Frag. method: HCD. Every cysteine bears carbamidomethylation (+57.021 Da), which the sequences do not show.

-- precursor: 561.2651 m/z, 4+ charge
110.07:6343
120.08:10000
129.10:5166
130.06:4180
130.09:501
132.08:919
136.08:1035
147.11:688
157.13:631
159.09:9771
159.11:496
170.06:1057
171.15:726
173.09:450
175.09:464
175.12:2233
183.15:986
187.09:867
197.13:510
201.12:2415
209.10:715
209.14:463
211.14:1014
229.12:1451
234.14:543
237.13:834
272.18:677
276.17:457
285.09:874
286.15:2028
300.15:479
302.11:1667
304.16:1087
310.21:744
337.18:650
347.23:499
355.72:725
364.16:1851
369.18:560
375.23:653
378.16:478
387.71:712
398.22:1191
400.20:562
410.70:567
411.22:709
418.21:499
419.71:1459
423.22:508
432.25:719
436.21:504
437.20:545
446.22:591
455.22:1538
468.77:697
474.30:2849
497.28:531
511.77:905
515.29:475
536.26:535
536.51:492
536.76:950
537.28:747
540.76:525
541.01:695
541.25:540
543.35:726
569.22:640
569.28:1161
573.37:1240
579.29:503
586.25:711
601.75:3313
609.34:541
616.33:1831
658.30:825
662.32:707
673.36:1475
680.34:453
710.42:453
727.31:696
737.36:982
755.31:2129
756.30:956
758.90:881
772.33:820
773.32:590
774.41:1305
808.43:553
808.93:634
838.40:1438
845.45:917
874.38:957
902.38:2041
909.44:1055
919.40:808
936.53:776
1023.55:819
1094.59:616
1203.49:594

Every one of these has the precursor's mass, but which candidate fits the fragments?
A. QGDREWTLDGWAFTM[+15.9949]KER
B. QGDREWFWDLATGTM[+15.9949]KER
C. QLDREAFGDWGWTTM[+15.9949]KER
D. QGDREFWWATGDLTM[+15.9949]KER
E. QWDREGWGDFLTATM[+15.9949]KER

B. Tally of matched b and y ions: 9 for A, 17 for B, 5 for C, 9 for D and 6 for E.

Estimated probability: 0.99
What each peak is:
120.08 imm. F
159.09 imm. W
173.09 internal-AT
175.12 y1
201.12 internal-DL-CO
229.12 internal-DL
286.15 y2-H2O
300.15 internal-DLA
302.11 internal-WD
304.16 y2
337.18 y6-CH4SO(2+)
369.18 y6(2+)
378.16 b6-NH3(2+)
387.71 y7-CH4SO(2+)
410.70 y7-H2O(2+)
419.71 y7(2+)
432.25 y3
446.22 y8-H2O(2+)
455.22 y8(2+)
511.77 y9(2+)
515.29 y4-CH4SO
537.28 y10-CH4SO(2+)
569.28 y10(2+)
579.29 y4
586.25 b5
601.75 b9-H2O(2+)
658.30 b10-H2O(2+)
662.32 y11(2+)
673.36 y6-CH4SO
680.34 y5
737.36 y6
755.31 b6-NH3
772.33 b6
774.41 y7-CH4SO
838.40 y7
845.45 y8-CH4SO
902.38 b7-NH3
909.44 y8
919.40 b7
1203.49 b9-NH3